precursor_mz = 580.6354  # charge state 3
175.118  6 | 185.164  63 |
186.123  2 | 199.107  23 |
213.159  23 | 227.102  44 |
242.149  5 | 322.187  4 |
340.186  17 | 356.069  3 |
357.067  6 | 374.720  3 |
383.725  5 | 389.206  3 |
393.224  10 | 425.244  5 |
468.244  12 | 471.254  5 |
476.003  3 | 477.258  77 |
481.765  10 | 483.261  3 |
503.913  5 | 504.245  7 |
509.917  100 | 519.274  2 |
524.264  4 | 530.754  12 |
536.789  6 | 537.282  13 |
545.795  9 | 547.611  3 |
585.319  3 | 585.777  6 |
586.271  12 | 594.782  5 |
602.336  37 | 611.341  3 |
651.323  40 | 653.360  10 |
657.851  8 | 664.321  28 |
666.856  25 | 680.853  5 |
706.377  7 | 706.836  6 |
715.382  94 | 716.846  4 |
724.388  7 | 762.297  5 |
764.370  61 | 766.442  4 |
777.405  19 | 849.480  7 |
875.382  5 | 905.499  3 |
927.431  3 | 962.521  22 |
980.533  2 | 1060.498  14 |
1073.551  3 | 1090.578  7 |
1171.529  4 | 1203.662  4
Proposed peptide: VLPELQGKLT(+79.97)GMAFR [0.99]
PTMs: phosphorylation on T10
Molecular formula: C75H127N20O23PS
Monoisotopic mass: 1738.8841 Da
Error: +0.1 ppm
Share of listed intensity explained: 79%
Measured neutral mass: 1738.884 Da
Residues whose order the peaks leave open: P3-E4, G7-K8, T10-G11
Peak identities:
  175.118 y1
  185.164 a2
  186.123 GK internal
  199.107 PE-CO internal
  213.159 b2
  227.102 PE internal
  242.149 LQ internal
  322.187 y2
  340.186 LPE internal
  389.206 y7-H3PO4++
  393.224 y3
  468.244 PELQ internal
  481.765 y9-H3PO4++
  509.917 y13+++
  524.264 y4
  530.754 y9++
  545.795 y10-H3PO4++
  547.611 y14+++
  585.777 y10-H2O++
  586.271 y10-NH3++
  594.782 y10++
  602.336 y11-H3PO4++
  651.323 y11++
  653.360 PELQGK internal
  664.321 y6-H3PO4
  666.856 y12-H3PO4++
  706.836 y12-H2O++
  715.382 y13-H3PO4++
  762.297 y6
  764.370 y13++
  777.405 y7-H3PO4
  875.382 y7
  905.499 y8-H3PO4
  962.521 y9-H3PO4
  1060.498 y9
  1090.578 y10-H3PO4
  1171.529 y10-NH3
  1203.662 y11-H3PO4

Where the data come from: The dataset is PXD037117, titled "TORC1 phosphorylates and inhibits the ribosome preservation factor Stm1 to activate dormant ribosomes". Organisms in this study: Saccharomyces cerevisiae and Homo sapiens. Recorded for this sample: extract: phosphopeptides (Fe(III)-IMAC enrichment). The data come from Orbitrap Fusion Lumos.